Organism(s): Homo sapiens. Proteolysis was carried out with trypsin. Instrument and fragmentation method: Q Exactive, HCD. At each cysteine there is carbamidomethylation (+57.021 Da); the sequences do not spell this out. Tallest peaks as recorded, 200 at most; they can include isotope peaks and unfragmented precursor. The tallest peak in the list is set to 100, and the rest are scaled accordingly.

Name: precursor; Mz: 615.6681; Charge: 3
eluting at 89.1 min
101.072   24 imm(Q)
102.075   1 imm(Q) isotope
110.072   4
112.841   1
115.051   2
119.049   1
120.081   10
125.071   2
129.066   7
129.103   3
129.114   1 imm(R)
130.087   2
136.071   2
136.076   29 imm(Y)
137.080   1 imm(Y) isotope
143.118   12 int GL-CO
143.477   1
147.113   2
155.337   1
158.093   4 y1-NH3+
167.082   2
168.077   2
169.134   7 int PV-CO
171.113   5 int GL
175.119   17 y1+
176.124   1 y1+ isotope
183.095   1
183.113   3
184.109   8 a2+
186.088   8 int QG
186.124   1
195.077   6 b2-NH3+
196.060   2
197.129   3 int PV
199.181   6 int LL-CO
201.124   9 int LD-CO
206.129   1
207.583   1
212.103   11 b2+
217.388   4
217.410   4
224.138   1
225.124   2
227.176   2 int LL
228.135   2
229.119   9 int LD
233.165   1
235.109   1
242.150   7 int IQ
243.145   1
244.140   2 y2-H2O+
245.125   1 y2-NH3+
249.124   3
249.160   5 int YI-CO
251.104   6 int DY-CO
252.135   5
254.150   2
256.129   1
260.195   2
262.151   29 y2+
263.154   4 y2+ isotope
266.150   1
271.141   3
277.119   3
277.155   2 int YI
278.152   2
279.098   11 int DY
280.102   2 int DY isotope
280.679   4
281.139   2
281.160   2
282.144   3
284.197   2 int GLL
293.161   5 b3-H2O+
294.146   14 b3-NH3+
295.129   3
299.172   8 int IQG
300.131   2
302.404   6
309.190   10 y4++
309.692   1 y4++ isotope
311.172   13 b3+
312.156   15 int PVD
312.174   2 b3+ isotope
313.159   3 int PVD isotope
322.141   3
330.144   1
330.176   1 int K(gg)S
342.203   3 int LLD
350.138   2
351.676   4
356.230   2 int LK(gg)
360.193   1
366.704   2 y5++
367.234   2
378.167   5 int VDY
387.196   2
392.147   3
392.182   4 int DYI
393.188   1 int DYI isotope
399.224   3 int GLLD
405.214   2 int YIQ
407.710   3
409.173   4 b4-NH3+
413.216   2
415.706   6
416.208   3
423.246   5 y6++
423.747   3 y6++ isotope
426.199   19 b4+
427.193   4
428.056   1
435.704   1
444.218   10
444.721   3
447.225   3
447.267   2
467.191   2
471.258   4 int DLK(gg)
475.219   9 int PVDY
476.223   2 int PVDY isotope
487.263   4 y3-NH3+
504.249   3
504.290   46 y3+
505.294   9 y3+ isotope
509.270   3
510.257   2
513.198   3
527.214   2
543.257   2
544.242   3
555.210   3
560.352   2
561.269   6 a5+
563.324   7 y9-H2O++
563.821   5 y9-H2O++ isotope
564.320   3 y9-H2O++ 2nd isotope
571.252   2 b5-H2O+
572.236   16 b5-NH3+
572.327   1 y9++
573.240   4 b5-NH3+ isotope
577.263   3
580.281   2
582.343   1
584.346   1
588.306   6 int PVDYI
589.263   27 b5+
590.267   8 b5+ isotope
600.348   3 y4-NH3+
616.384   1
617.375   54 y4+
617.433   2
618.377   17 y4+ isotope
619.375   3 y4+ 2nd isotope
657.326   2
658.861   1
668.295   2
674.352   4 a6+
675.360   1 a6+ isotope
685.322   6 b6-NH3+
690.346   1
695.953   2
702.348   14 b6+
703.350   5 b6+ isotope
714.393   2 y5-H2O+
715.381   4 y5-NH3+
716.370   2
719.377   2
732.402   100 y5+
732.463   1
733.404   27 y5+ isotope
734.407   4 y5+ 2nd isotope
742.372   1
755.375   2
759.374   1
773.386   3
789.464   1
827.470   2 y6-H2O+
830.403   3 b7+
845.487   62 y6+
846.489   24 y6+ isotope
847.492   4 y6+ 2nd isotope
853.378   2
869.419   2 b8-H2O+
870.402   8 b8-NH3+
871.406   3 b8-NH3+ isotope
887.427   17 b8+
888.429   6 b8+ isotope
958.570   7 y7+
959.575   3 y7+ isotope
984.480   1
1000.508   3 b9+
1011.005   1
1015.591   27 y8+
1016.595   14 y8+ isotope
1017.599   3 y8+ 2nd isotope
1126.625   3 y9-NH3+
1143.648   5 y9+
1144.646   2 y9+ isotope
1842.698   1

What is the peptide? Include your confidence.
NPVDYIQGLLDLK(gg)SR - confident, 99%

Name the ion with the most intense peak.
m/z 732.402 corresponds to y5+, i.e. the last 5 residues (DLKSR), charge 1+.

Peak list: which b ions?
b2, b3, b4, b5, b6, b7, b8 and b9.

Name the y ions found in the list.
y1, y2, y3, y4, y5, y6, y7, y8 and y9.

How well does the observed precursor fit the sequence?
Computed m/z 615.6670, giving +1.8 ppm error.